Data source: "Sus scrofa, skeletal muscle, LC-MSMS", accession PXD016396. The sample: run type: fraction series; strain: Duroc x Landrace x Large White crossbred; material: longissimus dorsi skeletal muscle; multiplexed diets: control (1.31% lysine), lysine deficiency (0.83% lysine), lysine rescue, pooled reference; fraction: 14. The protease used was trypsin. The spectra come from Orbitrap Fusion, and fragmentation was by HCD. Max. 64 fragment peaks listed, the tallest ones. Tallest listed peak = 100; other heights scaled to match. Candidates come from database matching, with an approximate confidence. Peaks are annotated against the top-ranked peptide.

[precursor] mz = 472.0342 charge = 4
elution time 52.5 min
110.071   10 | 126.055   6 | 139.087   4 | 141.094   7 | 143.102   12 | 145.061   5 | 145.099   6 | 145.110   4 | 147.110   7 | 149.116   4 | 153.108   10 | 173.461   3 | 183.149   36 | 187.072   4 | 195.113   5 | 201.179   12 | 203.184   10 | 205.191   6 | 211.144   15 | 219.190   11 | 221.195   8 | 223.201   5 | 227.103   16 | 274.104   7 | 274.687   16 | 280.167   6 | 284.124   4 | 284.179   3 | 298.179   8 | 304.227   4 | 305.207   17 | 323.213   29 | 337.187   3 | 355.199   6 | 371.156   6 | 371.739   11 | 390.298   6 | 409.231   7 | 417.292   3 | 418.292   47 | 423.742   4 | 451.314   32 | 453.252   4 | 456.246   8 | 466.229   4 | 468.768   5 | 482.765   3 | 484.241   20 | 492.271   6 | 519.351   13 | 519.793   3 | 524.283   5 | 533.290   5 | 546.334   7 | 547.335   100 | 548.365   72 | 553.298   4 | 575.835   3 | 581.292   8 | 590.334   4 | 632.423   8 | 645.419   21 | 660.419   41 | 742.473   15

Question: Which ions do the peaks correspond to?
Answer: 451.314 y1, 548.365 y2, 274.687 y2^2, 645.419 y3, 323.213 y3^2, 742.473 y4, 371.739 y4^2, 418.292 b1, 547.335 b2, 660.419 b3, 390.298 a1, 632.423 a3, 145.061 internal SG, 183.149 internal IP-CO, 187.072 internal GE, 195.113 internal PP, 211.144 internal IP, 227.103 internal EP, 274.104 internal SGE, 284.124 internal GEP, 371.156 internal SGEP, 581.292 internal PISGEP

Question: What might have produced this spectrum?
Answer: (itraq8)-LEIPISGEPPPK(itraq8) (very strong)

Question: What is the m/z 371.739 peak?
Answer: The ion y4^2 accounts for m/z 371.739: the last 4 residues (PPPK), charge 2+.

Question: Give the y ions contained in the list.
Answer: y1, y2, y3 and y4.